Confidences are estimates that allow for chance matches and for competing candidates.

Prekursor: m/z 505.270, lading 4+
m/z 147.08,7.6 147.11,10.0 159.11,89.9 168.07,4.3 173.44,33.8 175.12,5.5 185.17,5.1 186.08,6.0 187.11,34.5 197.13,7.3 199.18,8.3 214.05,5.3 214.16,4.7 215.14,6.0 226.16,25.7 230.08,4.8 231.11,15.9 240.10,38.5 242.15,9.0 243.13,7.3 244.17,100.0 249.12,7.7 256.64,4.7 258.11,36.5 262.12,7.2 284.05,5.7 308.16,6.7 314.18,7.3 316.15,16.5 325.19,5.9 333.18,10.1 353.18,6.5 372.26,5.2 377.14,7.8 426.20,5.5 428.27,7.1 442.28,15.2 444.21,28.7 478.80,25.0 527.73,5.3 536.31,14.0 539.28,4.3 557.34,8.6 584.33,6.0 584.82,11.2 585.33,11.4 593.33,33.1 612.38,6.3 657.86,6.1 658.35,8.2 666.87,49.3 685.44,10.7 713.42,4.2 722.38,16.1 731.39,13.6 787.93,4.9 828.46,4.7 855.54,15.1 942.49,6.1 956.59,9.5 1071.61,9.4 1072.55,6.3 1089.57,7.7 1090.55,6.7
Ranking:
1) SVEQIEFNDTGLKNAKPK	secure, 99%
Modified residues: none | Molecular formula: C88H144N24O30 | Calculated mass: 2017.0480 Da | Share of listed intensity explained: 79% | Bond coverage: 14 of 17 | Protein: Transcriptional regulator, repressor-like (CD630_16860, Q186P3) | Protein's organism: Clostridioides difficile | Measured neutral mass: 2017.051 Da | Residues the ladder does not order: S1-V2, G11-L12, N14-A15
Ion assignments: y2+ = 244.17 | a2+ = 159.11 | y12++ = 666.87 | int. EQ-H2O = 240.10 | int. EQ = 258.11 | b2+ = 187.11 | y11++ = 593.33 | b4+ = 444.21 | y2-H2O+ = 226.16 | y9++ = 478.80 | b3+ = 316.15 | y13-H2O++ = 722.38 | int. KNAK = 442.28 | y8+ = 855.54 | y10++ = 536.31 | y13++ = 731.39 | y11-NH3++ 13C = 585.33 | y11-NH3++ = 584.82 | y6+ = 685.44 | y1+ = 147.11 | y9+ = 956.59 | y10+ = 1071.61 | int. QI = 242.15 | y5+ = 557.34 | y12-NH3++ = 658.35 | int. FND = 377.14 | int. KNA = 314.18 | int. IE = 243.13 | int. FN = 262.12 | y8++ = 428.27 | y12-H2O++ = 657.86 | int. IE-CO = 215.14 | y11-H2O++ = 584.33 | b4-H2O+ = 426.20 | y3+ = 372.26 | y14++ = 787.93 | int. ND = 230.08 | int. QI-CO = 214.16 | b5-H2O+ = 539.28

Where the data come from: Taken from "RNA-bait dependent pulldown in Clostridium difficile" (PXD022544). The origin of the sample is Clostridioides difficile 630. The protease used was trypsin. The instrument was Orbitrap Fusion, and the fragmentation method was HCD.